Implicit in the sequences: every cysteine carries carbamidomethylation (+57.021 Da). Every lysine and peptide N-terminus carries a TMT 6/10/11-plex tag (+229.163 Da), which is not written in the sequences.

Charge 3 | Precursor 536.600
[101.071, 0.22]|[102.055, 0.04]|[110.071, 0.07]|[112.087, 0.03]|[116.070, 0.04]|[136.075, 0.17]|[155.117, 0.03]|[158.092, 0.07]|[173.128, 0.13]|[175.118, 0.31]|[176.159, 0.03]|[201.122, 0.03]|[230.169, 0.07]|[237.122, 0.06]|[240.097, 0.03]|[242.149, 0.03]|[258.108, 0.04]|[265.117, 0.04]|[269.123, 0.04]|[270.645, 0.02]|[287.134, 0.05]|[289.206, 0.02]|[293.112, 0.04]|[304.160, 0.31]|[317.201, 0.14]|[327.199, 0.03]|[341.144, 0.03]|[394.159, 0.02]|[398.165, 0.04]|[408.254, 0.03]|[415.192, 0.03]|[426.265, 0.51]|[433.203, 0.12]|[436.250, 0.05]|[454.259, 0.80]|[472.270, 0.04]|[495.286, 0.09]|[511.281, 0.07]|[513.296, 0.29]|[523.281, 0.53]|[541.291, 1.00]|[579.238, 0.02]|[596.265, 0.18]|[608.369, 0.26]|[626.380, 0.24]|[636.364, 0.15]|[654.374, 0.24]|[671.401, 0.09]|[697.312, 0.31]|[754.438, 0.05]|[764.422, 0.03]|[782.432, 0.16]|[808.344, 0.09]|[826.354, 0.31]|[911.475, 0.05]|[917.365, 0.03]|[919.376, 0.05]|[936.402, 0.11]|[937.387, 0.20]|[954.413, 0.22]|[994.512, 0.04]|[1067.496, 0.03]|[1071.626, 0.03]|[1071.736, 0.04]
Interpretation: SHSLQETYEER
Estimated probability: 0.99
PTMs: only the fixed ones; Molecular formula: C65[13C]4H107N18[15N]O25; Theoretical neutral mass: 1606.7790 Da; Matched intensity: 89%; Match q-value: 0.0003; Taxon: Nematostella vectensis; Neutral mass: 1606.778 Da; Residues whose order the peaks leave open: none
Assigned peaks:
[101.071, 0.22] Q immonium|[102.055, 0.04] E immonium|[110.071, 0.07] H immonium|[112.087, 0.03] R-NH3 immonium|[116.070, 0.04] n/a|[136.075, 0.17] Y immonium|[155.117, 0.03] n/a|[158.092, 0.07] y1-NH3|[173.128, 0.13] int SL-CO|[175.118, 0.31] y1|[176.159, 0.03] n/a|[201.122, 0.03] int SL|[230.169, 0.07] cleaved tag|[237.122, 0.06] int TY-CO|[240.097, 0.03] int QE-H2O|[242.149, 0.03] int LQ|[258.108, 0.04] int QE|[265.117, 0.04] int TY|[269.123, 0.04] n/a|[270.645, 0.02] n/a|[287.134, 0.05] y2-NH3|[289.206, 0.02] a1|[293.112, 0.04] int YE|[304.160, 0.31] y2|[317.201, 0.14] b1|[327.199, 0.03] n/a|[341.144, 0.03] n/a|[394.159, 0.02] int ETY|[398.165, 0.04] n/a|[408.254, 0.03] n/a|[415.192, 0.03] y3-H2O|[426.265, 0.51] a2|[433.203, 0.12] y3|[436.250, 0.05] b2-H2O|[454.259, 0.80] b2|[472.270, 0.04] n/a|[495.286, 0.09] n/a|[511.281, 0.07] n/a|[513.296, 0.29] a3|[523.281, 0.53] b3-H2O|[541.291, 1.00] b3|[579.238, 0.02] y4-NH3|[596.265, 0.18] y4|[608.369, 0.26] n/a|[626.380, 0.24] a4|[636.364, 0.15] b4-H2O|[654.374, 0.24] b4|[671.401, 0.09] n/a|[697.312, 0.31] y5|[754.438, 0.05] a5|[764.422, 0.03] b5-H2O|[782.432, 0.16] b5|[808.344, 0.09] y6-H2O|[826.354, 0.31] y6|[911.475, 0.05] b6|[917.365, 0.03] n/a|[919.376, 0.05] n/a|[936.402, 0.11] y7-H2O|[937.387, 0.20] y7-NH3|[954.413, 0.22] y7|[994.512, 0.04] b7-H2O|[1067.496, 0.03] y8|[1071.626, 0.03] n/a|[1071.736, 0.04] n/a

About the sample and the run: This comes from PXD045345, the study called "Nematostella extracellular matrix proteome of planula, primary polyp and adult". Origin (species): Nematostella vectensis. Experimental condition: material: decellularized mesoglea (extracellular matrix). Cleavage enzyme: trypsin. Acquired on Q Exactive.